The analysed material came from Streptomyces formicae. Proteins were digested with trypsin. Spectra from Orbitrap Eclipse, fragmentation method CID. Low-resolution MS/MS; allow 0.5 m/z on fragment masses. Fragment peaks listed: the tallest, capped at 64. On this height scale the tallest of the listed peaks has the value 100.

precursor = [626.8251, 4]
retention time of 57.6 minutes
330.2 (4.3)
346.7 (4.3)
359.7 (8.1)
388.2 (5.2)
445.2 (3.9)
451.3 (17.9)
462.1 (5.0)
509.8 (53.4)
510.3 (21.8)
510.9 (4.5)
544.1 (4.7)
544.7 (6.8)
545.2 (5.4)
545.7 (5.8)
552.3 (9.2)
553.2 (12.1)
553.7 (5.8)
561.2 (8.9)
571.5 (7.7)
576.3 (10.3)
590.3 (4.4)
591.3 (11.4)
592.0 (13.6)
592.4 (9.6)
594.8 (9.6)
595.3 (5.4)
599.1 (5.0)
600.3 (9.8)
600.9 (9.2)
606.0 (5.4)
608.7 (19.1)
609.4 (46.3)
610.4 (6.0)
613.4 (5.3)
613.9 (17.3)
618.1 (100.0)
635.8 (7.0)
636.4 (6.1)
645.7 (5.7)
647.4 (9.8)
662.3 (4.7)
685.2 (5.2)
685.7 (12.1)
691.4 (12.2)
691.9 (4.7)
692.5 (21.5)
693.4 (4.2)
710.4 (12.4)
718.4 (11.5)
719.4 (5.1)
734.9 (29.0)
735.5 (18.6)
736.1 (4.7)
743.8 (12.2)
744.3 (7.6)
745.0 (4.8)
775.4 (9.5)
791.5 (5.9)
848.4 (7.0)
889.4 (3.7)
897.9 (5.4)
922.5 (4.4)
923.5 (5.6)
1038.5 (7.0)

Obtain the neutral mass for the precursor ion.
That works out to 2503.271 Da: (m/z − 1.00728) × 4.

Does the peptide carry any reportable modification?
Yes. Reportable: a TMTpro tag on the N-terminus and a TMTpro tag on K19.

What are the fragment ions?
359.7 [b5++], 451.3 [y1+], 509.8 [b8++], 552.3 [y2+], 553.2 [b9++], 576.3 [b3+], 591.3 [y3-H2O+], 608.7 [b10-H2O++], 609.4 [y3+], 610.4 [y3+ isotope], 618.1 [b10++], 635.8 [y9++], 647.4 [b4+], 691.4 [y10-H2O++], 710.4 [y4+], 718.4 [b5+], 719.4 [b5+ isotope], 734.9 [y11-H2O++], 743.8 [y11++], 775.4 [b6+], 791.5 [y5-H2O+], 848.4 [b14++], 889.4 [b7+], 897.9 [b15++]

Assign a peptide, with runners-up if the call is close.
[TMTpro]-GVDAAGNESEPSNYVTGTK[TMTpro] [99%]

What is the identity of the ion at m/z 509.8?
Peak at m/z 509.8, assigned b8++: the first 8 residues (GVDAAGNE), charge 2+.

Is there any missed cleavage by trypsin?
No missed sites.